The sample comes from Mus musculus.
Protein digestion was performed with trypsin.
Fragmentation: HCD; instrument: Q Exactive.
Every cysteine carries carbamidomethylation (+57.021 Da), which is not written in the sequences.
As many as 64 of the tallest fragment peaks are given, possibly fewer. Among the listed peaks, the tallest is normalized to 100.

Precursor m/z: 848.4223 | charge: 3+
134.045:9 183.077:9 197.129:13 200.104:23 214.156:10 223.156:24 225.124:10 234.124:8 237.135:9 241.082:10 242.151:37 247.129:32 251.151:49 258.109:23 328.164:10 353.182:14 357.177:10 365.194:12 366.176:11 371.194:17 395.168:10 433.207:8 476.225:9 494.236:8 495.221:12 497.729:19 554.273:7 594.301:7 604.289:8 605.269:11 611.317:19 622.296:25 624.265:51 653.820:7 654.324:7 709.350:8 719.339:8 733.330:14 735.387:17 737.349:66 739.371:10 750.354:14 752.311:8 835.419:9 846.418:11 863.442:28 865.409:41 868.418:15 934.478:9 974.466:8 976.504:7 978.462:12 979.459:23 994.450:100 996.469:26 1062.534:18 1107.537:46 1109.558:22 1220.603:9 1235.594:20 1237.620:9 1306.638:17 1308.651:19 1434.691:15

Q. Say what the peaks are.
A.
y1	134.045
int QA	200.104
int IQ-CO	214.156
a2	223.156
int HV	237.135
int IQ	242.151
y2	247.129
b2	251.151
int QE	258.109
int QAQ	328.164
int EIQ-H2O	353.182
y3-H2O	357.177
int QHV	365.194
b3	366.176
int EIQ	371.194
int EQH	395.168
b7^2	433.207
int EQHV	494.236
b4	495.221
b8^2	497.729
b9^2	554.273
y5	611.317
b5	624.265
b11^2	653.820
b11^2 M+1	654.324
a6	709.350
b6-H2O	719.339
b6	737.349
y6	739.371
b7	865.409
y7	868.418
y8-H2O	978.462
y8-NH3	979.459
b8	994.450
y8	996.469
b9	1107.537
y9	1109.558
y10-NH3	1220.603
b10	1235.594
y10	1237.620
b11	1306.638
y11	1308.651
b12	1434.691

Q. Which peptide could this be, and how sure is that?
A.
1. LHDEEIQELQAQIQEQHVQID - 99%

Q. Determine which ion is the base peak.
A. The peak at m/z 994.450 belongs to b8, i.e. the first 8 residues (LHDEEIQE), charge 1+.

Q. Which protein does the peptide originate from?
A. Vimentin (Vim, P20152), residues 237 to 257.